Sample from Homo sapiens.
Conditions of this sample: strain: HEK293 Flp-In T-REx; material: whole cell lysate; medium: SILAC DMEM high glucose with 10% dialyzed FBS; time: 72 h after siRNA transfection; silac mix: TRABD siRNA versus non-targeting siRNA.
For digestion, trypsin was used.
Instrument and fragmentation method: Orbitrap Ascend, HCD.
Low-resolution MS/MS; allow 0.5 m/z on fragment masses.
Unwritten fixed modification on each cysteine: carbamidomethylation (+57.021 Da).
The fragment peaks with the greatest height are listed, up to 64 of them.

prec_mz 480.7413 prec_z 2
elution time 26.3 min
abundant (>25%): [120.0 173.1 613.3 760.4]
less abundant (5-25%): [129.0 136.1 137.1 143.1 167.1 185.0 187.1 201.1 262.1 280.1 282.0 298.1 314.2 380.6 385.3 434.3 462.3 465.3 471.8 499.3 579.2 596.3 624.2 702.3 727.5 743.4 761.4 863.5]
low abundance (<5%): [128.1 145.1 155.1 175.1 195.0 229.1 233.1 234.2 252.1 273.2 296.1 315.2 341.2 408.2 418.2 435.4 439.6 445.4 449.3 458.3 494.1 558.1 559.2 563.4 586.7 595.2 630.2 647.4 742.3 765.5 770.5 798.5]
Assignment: SLFNNAER[Label:13C(6)15N(4)]
P(correct): 0.99
Chemical formula: C34[13C]6H63N9[15N]4O14 | Intensity explained: 66% | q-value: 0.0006 | Protein match: Exportin-7 (XPO7, Q9UIA9) | Residues: 293-300 | Measured neutral mass: 959.468 Da | Order taken from the database: S1-L2
Labelled peaks:
* 185.0 = y1
* 314.2 = y2
* 385.3 = y3
* 499.3 = y4
* 613.3 = y5
* 760.4 = y6
* 201.1 = b2
* 462.3 = b4
* 647.4 = b6
* 167.1 = y1-H2O
* 596.3 = y5-NH3
* 742.3 = y6-H2O
* 743.4 = y6-NH3
* 559.2 = b5-NH3
* 630.2 = b6-NH3
* 173.1 = a2
* 434.3 = a4
* 471.8 = prec-H2O++
* 120.0 = Imm-F
* 761.4 = y6 isotope